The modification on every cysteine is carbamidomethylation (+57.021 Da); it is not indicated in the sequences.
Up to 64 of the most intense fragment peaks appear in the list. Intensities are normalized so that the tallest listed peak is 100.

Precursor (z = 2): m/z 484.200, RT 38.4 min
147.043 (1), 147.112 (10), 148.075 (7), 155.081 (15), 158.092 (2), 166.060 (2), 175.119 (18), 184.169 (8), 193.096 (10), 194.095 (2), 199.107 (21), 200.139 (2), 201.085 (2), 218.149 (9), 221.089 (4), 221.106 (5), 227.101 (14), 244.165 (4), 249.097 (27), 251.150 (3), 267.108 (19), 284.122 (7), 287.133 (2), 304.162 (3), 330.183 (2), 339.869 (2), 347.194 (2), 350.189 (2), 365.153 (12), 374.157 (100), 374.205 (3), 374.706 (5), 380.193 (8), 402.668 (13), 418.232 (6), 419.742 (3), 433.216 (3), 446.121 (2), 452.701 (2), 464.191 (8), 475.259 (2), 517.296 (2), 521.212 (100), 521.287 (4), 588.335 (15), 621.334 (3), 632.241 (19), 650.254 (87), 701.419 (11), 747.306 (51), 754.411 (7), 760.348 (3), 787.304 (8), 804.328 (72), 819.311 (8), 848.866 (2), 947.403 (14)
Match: YGPEGCER
Conf.: confident
Also possible: nothing close
Formula: C39H58N12O15S; Calculated mass: 966.3865 Da; Backbone bonds with an ion: 7 of 7; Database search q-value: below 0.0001; Neutral mass: 966.385 Da
Annotation: 175.119 (y1 +R); 304.162 (y2 +E); 464.191 (y3 +C); 521.212 (y4 +G); 650.254 (y5 +E); 747.306 (y6 +P); 374.157 (y6²⁺); 804.328 (y7 +G); 402.668 (y7²⁺); 221.089 (b2 +YG); 158.092 (y1-NH3); 287.133 (y2-NH3); 632.241 (y5-H2O); 365.153 (y6-H2O²⁺); 787.304 (y7-NH3); 193.096 (a2); 155.081 (internal GP); 199.107 (internal PE-CO); 227.101 (internal PE); 284.122 (internal GPE)

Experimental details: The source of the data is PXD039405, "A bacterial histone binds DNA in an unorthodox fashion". Sample conditions: organism: Bdellovibrio bacteriovorus; material: cells; extract: whole cell extract; method: Q Exactive, HCD, 120 min gradient. enzyme=trypsin. Fragmented by HCD.